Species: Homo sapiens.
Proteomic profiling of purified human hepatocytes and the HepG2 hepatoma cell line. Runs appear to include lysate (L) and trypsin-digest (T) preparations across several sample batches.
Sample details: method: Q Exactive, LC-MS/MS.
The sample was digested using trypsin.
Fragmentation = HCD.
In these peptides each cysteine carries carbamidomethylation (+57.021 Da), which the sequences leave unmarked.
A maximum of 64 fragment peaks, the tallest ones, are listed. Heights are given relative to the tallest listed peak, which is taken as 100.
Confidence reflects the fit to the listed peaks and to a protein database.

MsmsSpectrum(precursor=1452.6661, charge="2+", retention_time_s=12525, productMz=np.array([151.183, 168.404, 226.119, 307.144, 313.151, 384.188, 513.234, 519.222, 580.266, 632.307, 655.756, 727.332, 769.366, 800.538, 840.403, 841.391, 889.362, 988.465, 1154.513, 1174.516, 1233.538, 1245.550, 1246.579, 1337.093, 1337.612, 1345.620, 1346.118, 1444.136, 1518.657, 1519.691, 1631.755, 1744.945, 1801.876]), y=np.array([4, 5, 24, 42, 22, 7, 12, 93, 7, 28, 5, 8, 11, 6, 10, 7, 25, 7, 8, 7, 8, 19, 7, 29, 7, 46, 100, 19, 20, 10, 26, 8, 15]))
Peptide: DVPQSAEGGFDAVICLGNSFAHLPDCK
Confidence: fairly high
Alternatives: -
Chemical formula: C125H190N34O42S2
Theoretical neutral mass: 2903.3218 Da
Cleavages seen: 12 of 26
Protein match: Glycine N-methyltransferase (GNMT, Q14749)
Protein's organism: Homo sapiens
Peaks accounted for: int. PQ = 226.119 | y2 = 307.144 | int. PQS = 313.151 | int. PQSA = 384.188 | int. PQSAE = 513.234 | y4 = 519.222 | b6-H2O = 580.266 | y5 = 632.307 | b7 = 727.332 | y6 = 769.366 | y7 = 840.403 | b12 = 1174.516 | y11 = 1245.550 | y25-NH3 2+ = 1337.093 | y25 2+ = 1345.620 | y25 2+ M+1 = 1346.118 | parent-NH3 2+ = 1444.136 | y13 = 1518.657 | y14 = 1631.755 | y16 = 1801.876